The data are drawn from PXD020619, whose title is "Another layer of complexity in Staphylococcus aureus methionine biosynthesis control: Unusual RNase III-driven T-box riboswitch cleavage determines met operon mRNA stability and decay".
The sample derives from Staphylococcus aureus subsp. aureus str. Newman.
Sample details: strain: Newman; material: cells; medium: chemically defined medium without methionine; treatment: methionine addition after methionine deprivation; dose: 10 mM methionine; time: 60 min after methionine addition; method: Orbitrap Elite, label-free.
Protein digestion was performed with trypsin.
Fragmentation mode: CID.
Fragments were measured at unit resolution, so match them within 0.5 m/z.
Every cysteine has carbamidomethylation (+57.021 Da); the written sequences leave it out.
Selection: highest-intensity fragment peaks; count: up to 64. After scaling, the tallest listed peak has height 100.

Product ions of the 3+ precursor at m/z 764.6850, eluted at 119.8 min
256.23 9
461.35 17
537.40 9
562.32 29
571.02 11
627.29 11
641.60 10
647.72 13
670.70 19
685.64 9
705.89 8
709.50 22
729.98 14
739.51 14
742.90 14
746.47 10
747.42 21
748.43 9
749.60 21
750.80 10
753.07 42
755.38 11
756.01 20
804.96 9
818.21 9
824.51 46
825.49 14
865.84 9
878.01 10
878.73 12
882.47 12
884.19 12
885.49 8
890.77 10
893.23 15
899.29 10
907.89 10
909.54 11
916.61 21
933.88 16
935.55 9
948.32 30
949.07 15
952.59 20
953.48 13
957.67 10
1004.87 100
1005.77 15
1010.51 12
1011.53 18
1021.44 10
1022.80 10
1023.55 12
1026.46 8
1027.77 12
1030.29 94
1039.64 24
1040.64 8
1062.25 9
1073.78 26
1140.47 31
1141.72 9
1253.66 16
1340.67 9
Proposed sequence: GYSAEQM(ox)VEELSQDFTNISK (99%)
Modified residues: oxidation on M7 | Molecular formula: C97H150N24O38S | Calculated mass: 2291.0264 Da | Precursor mass error: +3.0 ppm | Intensity explained: 46% | Precursor neutral mass: 2291.033 Da
Peaks accounted for: 461.35: y4; 562.32: y5; 709.50: y6; 824.51: y7; 952.59: y8; 1039.64: y9; 641.60: y11^2; 705.89: y12^2; 893.23: y15^2; 957.67: y16^2; 882.47: b8; 1011.53: b9; 1140.47: b10; 571.02: b10^2; 1253.66: b11; 627.29: b11^2; 1340.67: b12; 916.61: b16^2; 1030.29: b18^2; 1073.78: b19^2; 935.55: y8-NH3; 755.38: y13^2 or a7; 825.49: y7 iso1; 953.48: y8 iso1; 1040.64: y9 iso1